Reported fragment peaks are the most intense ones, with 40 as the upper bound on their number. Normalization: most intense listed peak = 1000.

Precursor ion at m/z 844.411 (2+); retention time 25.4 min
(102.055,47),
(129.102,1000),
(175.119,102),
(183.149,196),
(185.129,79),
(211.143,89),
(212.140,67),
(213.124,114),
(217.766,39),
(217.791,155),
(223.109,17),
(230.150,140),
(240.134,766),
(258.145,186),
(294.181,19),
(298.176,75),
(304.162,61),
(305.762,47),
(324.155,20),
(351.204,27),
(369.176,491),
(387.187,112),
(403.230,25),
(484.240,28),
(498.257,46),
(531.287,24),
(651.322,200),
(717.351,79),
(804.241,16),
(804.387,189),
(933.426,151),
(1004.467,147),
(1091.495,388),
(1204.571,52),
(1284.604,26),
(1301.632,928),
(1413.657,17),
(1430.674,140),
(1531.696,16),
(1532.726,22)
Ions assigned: 129.102 -> a1, 1301.632 -> y12, 240.134 -> b2-H2O, 369.176 -> b3-H2O, 1091.495 -> y10, 651.322 -> y12++, 183.149 -> PI-CO internal, 804.387 -> y7, 258.145 -> b2, 933.426 -> y8, 1004.467 -> y9, 1430.674 -> y13, 230.150 -> a2, 387.187 -> b3, 175.119 -> y1, 211.143 -> PI internal, 717.351 -> y6, 298.176 -> PIS internal, 304.162 -> y2, 1204.571 -> y11, 102.055 -> imm E, 498.257 -> PISAE internal, 484.240 -> b4, 1284.604 -> y12-NH3, 403.230 -> y3, 531.287 -> y4, 1413.657 -> y13-NH3
Candidate: [Carbamidomethyl]-VTEPISAESGEQVER [moderate]

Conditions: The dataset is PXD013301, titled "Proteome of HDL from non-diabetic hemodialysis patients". Source organism: Homo sapiens. Recorded for this sample: material: HDL from plasma; clinical group: hemodialysis, non-diabetic. Enzyme: trypsin. Spectra from Q Exactive.